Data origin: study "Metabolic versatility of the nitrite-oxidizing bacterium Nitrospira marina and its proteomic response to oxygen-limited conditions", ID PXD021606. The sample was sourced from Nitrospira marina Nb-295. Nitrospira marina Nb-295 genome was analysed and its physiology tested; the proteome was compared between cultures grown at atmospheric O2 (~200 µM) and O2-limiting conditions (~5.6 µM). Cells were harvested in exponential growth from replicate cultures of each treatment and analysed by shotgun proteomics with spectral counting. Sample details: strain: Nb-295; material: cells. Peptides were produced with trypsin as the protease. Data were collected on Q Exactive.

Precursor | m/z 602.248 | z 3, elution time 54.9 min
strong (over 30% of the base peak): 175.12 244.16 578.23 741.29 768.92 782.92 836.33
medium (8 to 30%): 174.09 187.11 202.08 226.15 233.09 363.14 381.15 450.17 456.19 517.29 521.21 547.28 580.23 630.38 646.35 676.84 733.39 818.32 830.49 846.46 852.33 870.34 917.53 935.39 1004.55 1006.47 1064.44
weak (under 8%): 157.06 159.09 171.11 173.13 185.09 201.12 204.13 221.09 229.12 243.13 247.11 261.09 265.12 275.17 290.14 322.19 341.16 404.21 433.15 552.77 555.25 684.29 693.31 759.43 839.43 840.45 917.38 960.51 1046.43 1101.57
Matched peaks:
m/z 175.12: y1 +R
m/z 290.14: y2 +D
m/z 450.17: y3 +C(cam)
m/z 521.21: y4 +A
m/z 578.23: y5 +G
m/z 741.29: y6 +Y
m/z 870.34: y7 +E
m/z 381.15: b3 +ENH
m/z 836.33: b7
m/z 935.39: b8 +V
m/z 1064.44: b9 +E
m/z 433.15: y3-NH3
m/z 852.33: y7-H2O
m/z 363.14: b3-H2O
m/z 818.32: b7-H2O
m/z 917.38: b8-H2O
m/z 1046.43: b9-H2O
m/z 201.12: int. VE-CO
m/z 221.09: int. YG
m/z 229.12: int. VE
m/z 341.16: int. PGW
m/z 456.19: int. PGWD
m/z 555.25: int. PGWDV
m/z 684.29: int. PGWDVE
m/z 159.09: imm. W
Shortlist:
1. ENHPGWDVEYGAC(cam)DR, probability 0.99
Chemical formula: C76H105N23O27S
Share of listed intensity explained: 53%
Cleavages seen: 9 of 14
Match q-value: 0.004
Observed mass: 1803.722 Da